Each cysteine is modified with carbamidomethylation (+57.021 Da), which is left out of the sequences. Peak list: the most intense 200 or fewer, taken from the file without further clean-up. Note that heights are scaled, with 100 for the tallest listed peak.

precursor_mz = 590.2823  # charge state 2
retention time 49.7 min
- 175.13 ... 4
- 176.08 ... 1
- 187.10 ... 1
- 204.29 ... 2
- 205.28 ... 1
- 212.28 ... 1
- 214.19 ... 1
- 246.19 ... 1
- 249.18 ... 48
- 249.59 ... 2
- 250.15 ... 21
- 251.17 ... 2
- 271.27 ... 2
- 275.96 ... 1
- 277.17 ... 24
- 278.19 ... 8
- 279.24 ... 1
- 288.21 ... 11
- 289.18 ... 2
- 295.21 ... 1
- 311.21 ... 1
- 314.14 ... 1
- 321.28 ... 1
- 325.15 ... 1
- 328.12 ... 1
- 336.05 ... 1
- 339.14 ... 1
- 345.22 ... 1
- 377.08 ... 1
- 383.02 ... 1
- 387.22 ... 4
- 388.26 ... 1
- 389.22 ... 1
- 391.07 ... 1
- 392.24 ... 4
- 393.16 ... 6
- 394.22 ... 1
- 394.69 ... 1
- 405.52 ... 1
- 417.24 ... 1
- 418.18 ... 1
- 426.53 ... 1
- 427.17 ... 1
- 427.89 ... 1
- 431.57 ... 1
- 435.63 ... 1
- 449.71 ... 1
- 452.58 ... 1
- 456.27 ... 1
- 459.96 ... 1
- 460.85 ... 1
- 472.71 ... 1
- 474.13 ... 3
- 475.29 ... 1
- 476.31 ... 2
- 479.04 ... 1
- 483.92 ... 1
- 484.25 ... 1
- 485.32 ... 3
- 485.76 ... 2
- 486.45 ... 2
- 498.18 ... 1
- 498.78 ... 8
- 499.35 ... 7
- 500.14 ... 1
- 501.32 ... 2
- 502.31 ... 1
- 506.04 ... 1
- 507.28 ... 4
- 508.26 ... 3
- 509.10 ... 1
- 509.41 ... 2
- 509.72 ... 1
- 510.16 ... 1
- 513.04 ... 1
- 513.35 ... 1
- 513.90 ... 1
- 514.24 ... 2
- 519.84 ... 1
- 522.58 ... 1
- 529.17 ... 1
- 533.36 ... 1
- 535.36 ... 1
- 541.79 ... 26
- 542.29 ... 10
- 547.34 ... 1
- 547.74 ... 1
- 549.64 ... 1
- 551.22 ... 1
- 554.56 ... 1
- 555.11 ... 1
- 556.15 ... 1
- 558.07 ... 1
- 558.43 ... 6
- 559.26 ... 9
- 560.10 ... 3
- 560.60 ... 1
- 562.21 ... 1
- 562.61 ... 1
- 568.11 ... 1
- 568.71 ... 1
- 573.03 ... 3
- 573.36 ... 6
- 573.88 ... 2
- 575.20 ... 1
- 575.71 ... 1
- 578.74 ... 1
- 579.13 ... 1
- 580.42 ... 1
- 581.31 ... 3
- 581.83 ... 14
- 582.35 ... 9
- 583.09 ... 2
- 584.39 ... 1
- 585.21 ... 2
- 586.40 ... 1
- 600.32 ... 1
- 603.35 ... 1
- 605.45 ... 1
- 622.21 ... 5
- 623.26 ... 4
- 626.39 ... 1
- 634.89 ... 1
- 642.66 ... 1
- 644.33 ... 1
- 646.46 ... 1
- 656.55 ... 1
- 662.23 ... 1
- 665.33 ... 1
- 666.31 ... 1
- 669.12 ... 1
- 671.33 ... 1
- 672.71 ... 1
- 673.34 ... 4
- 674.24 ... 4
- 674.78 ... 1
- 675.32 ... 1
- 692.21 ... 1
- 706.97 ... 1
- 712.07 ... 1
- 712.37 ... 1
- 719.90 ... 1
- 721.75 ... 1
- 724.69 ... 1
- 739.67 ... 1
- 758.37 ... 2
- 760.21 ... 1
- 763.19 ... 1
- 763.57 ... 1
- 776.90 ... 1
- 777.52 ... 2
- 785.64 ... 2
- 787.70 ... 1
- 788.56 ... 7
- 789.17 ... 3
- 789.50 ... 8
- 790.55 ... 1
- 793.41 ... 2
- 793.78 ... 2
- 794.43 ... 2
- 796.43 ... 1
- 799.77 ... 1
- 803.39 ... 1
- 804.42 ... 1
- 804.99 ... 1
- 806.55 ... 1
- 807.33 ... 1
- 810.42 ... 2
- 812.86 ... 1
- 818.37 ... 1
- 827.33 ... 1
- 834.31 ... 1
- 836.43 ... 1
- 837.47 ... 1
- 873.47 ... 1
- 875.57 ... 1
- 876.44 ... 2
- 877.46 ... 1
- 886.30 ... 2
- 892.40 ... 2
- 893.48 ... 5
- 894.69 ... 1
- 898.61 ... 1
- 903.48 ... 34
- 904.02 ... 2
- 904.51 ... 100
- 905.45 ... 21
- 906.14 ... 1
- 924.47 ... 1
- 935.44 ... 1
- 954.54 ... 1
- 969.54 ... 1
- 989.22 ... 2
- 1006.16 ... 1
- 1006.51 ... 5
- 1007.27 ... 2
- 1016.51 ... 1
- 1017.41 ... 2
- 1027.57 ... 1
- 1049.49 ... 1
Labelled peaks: [(175.13, "y(1) +R"), (288.21, "y(2) +I"), (387.22, "y(3) +V"), (558.43, "y(5) +GN"), (673.34, "y(6) +D"), (788.56, "y(7) +D"), (903.48, "y(8) +D"), (277.17, "b(2) +YI"), (392.24, "b(3) +D"), (507.28, "b(4) +D"), (622.21, "b(5) +D"), (793.41, "b(7) +GN"), (892.40, "b(8) +V"), (249.18, "a(2)"), (581.31, "p-H2O^2"), (388.26, "y(3) isotope")]
Putative peptide: YIDDDGNVIR
Confidence: 99%
Lower-ranked matches: n/a
Molecular formula: C50H78N14O19
Calculated monoisotopic mass: 1178.5568 Da
Intensity explained: 26%
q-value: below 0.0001
From protein: Protochlorophyllide reductase (AB1Y20_001813, A0AB34KCA2)
Measured neutral mass: 1178.550 Da

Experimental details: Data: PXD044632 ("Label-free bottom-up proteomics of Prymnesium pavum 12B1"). The specimen is from Prymnesium parvum. Conditions of this sample: strain: 12B1; material: lyophilized cell pellet; extract: tryptic peptides (urea/SDS lysate). The protease used was trypsin. Fragment spectra were generated by CID and measured on Orbitrap Fusion. Fragments were measured at unit resolution, so match them within 0.5 m/z.